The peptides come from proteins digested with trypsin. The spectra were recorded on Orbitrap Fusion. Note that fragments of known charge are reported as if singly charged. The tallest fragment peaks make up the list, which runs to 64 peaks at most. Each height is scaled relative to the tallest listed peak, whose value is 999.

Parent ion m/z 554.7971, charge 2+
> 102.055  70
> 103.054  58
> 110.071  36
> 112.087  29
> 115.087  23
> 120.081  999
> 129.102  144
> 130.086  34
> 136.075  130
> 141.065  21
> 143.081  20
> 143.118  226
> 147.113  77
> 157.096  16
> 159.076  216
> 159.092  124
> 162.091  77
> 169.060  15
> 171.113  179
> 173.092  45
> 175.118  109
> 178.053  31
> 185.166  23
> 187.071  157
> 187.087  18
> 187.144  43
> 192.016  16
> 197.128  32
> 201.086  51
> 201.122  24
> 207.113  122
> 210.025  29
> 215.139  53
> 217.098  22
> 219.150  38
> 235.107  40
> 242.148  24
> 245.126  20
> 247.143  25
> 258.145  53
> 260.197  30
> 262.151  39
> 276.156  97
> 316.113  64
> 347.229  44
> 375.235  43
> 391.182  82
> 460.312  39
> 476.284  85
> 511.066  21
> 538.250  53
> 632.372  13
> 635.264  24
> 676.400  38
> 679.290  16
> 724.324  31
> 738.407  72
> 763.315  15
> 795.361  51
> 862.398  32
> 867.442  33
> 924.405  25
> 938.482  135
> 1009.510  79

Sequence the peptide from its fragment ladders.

The precursor ion (m/z 554.7971, charge 2+) has a neutral mass of 1107.580 Da.

y series (read from the C-terminus; start 19.018, water plus a proton):
y1 147.113: +128.095 = K
y2 260.197: +113.084 = L/I
y3 347.229: +87.032 = S
y4 460.312: +113.083 = L/I
y6 738.407: +278.095 = possibly D + Y, or F + M, or M + M(+15.99)
y7 867.442: +129.035 = E
y8 938.482: +71.040 = A
y9 1009.510: +71.028 = A
From the end of the y ladder to the whole peptide (MH+): 99.08 = V

Starting from a proton (1.007), the b series reads from the N-terminus:
b2 171.113: +170.106 = possibly A + V, or G + L/I
b3 242.148: +71.035 = A

From these steps alone: VAAE(278.095 Da)LSLK. Mass does not tell L from I, so L stands for either.

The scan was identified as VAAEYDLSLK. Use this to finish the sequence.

- YD: calculated 278.090, observed 278.095
Peptide mass: 1107.581 Da (calculated).

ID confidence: confident, 99%
Labelled peaks:
147.113,y1
260.197,y2
347.229,y3
460.312,y4
738.407,y6
867.442,y7
938.482,y8
1009.510,y9
171.113,b2
242.148,b3
129.102,y1-H2O
130.086,y1-NH3
143.118,a2
102.055,immonium E
136.075,immonium Y